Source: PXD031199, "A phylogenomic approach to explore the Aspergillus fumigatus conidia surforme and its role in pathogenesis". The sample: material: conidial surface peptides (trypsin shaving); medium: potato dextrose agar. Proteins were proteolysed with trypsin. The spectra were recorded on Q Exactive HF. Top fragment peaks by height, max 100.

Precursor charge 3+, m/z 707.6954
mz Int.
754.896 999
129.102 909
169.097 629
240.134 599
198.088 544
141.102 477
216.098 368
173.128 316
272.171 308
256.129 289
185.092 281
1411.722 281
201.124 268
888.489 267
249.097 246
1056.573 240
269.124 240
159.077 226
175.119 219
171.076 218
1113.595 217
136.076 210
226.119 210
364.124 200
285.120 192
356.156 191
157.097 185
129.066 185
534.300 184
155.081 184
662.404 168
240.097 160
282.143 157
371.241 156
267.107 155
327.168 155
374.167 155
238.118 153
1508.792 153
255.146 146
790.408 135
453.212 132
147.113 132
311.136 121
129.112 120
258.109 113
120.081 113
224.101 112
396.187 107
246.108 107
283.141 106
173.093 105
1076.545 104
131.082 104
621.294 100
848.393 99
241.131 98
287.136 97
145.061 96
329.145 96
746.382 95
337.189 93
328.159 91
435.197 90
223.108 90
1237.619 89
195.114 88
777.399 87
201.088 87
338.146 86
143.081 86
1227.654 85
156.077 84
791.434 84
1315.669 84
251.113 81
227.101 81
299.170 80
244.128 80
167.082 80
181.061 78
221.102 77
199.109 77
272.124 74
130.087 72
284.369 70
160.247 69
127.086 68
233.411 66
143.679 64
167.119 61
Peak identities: {"y1": 175.12, "y2": 272.17, "y3": 371.24, "y4": 534.30, "y5": 662.40, "y6": 791.43, "y7": 888.49, "y9": 1056.57, "y10": 1113.60, "y11": 1227.65, "y13": 1411.72, "y14": 1508.79, "y14 2+": 754.90, "y15 2+": 790.41, "b2": 129.07, "b3": 216.10, "b4": 287.14, "b5": 374.17, "y2-NH3": 255.15, "y14-NH3 2+": 746.38, "b3-H2O": 198.09, "b4-H2O": 269.12, "b5-H2O": 356.16, "b6-H2O": 453.21, "int GPA": 226.12, "int ASP-H2O": 238.12, "int PAA": 240.13, "int SAS": 246.11, "int ASP": 256.13, "int PPS": 282.14, "int ASPA": 327.17, "int PAAP": 337.19, "int PPSN": 396.19, "imm. R": 129.11, "imm. Y": 136.08}
Peptide: GASASPAAPPSNGPAPEKYVPR
Certainty: firm, 99%
Modified residues: none
Elemental formula: C93H145N27O30
Precursor mass error: -0.3 ppm
Bond coverage: 17 of 21
From protein: Eukaryotic translation initiation factor 3 subunit A (tif32, A1D4A7)
Location: 999-1020
Measured neutral mass: 2120.064 Da
Order taken from the database: G1-A2, P6-A7, P10-S11, P14-A15